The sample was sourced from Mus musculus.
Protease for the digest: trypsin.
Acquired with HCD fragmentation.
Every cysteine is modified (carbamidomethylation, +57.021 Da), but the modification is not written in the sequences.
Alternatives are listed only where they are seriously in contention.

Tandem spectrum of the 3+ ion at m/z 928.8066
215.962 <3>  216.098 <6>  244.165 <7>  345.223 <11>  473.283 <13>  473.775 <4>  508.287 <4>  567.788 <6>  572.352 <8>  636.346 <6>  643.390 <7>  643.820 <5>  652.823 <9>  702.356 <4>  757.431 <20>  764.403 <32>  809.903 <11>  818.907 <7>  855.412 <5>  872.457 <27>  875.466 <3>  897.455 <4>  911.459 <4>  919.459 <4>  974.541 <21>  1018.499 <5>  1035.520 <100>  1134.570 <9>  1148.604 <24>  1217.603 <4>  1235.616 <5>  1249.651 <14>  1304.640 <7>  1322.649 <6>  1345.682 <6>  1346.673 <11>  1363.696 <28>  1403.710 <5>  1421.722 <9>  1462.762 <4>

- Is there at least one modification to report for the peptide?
  Nope.

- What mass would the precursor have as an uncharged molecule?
  With 1.00728 as the proton mass, (m/z − 1.00728) × 3 = 2783.398 Da.

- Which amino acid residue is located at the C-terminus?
  Arginine [R].

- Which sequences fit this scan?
    VTGLHQQPLCTSVNTIYDNAVQGLR (confident)

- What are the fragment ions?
  345.223 [y3], 473.283 [y4], 572.352 [y5], 643.390 [y6], 757.431 [y7], 872.457 [y8], 1035.520 [y9], 1148.604 [y10], 1249.651 [y11], 1363.696 [y12], 1462.762 [y13], 508.287 [b5], 636.346 [b6], 764.403 [b7], 974.541 [b9], 1134.570 [b10], 567.788 [b10++], 1235.616 [b11], 1322.649 [b12], 1421.722 [b13], 818.907 [b15++], 1018.499 [y9-NH3], 1345.682 [y12-H2O], 1346.673 [y12-NH3], 1217.603 [b11-H2O], 1304.640 [b12-H2O], 652.823 [b12-H2O++], 1403.710 [b13-H2O], 702.356 [b13-H2O++], 809.903 [b15-H2O++], 216.098 [NT internal]

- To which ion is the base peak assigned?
  m/z 1035.520 is assigned as y9, that is, the last 9 residues (YDNAVQGLR), charge 1+.

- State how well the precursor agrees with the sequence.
  theoretical_mz=928.8081; error=-1.6 ppm.

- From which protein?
  Leucine-rich repeat-containing protein 59 (Lrrc59, Q922Q8), residues 268 to 292.

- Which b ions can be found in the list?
  b5, b6, b7, b9, b10, b11, b12, b13 and b15.